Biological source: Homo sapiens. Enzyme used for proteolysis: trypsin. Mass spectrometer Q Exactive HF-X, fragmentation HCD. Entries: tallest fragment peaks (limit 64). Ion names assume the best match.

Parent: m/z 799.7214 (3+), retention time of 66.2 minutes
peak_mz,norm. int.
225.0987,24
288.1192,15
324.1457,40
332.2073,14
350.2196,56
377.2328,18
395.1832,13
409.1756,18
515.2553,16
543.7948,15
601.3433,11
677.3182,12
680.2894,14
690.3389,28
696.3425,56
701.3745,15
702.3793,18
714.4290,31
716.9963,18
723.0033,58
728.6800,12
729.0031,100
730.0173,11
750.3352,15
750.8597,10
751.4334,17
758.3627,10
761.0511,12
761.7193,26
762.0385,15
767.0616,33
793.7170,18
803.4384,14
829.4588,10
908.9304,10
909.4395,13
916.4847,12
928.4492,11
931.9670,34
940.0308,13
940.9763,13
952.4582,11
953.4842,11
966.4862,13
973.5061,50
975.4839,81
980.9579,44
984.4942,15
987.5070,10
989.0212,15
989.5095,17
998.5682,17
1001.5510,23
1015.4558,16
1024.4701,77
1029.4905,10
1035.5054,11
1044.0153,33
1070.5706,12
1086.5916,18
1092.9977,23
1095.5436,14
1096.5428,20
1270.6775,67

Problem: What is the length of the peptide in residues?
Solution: 22 residues.

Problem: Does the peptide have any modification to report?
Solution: Yes, it is modified: carbamidomethylation on C8, a heavy SILAC label on R9, phosphorylation on S10 and a heavy SILAC label on R22.

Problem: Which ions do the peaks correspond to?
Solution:
y20^3: 729.00
y19-98^2: 975.48
y19^2: 1024.47
y12: 1270.68
b3: 350.22
y9: 973.51
y18^2: 980.96
y18-98^2: 931.97
y20-98^2: 1044.02
p-98^3: 767.06
y6: 714.43
internal HS: 225.10
y20^2: 1093.00
y10: 1086.59
p-18^3: 793.72
y19-18^2: 1015.46
b10-98^2: 515.26
y10^2: 543.79
b3-18: 332.21
y16^2 iso1: 909.44
y8: 916.48
y5: 601.34
b10-98: 1029.49
y16^2: 908.93
y7: 829.46

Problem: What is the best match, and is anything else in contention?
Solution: {"LVHSGSGC(cam)R(+6)S(ph)PSLGSDLTFATR(+6)": "firm"}